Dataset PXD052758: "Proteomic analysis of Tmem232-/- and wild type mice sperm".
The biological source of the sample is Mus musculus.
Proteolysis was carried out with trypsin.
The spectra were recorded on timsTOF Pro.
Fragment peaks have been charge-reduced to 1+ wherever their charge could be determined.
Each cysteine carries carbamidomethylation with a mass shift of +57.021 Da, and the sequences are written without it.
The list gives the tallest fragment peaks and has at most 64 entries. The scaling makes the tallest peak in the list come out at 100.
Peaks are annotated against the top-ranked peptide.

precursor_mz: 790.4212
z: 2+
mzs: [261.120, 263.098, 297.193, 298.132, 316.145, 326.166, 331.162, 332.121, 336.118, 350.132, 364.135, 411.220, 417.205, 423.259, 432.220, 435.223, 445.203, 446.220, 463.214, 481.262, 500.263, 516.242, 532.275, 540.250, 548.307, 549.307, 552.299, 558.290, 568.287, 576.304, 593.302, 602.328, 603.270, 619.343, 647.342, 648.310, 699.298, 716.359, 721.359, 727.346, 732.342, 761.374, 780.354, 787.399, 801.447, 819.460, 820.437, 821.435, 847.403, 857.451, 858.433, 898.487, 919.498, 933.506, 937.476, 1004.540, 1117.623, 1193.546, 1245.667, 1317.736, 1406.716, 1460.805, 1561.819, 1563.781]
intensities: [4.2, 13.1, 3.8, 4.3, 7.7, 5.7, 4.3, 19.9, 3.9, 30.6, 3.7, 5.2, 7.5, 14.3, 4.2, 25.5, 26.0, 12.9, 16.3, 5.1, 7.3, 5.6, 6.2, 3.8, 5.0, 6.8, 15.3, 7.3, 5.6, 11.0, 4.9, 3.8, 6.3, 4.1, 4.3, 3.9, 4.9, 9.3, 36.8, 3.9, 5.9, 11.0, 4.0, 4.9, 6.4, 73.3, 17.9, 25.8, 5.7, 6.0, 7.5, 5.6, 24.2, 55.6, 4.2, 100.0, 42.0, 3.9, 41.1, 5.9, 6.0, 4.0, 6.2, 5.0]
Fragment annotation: [(1004.540, "y9"), (819.460, "y7"), (933.506, "y8"), (1117.623, "y10"), (350.132, "b3"), (445.203, "b4-H2O"), (435.223, "a4"), (332.121, "b3-H2O"), (463.214, "b4"), (552.299, "y4"), (423.259, "y3"), (263.098, "b2"), (761.374, "b7"), (576.304, "b5"), (858.433, "b8"), (558.290, "b5-H2O"), (801.447, "y7-H2O"), (1317.736, "y12"), (548.307, "a5"), (647.342, "b6"), (619.343, "a6")]
Possible identities:
* FDSLLANPVAEYLK - 0.99
Calculated mass: 1578.8294 Da
Explained intensity: 58%
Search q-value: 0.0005
Protein match: Adenylyl cyclase-associated protein 1 (Cap1, P40124)
Protein positions: 46-59
Cleavage: one end was not made by the enzyme
Residues the ladder does not order: F1-D2, V9-A10, Y12-K14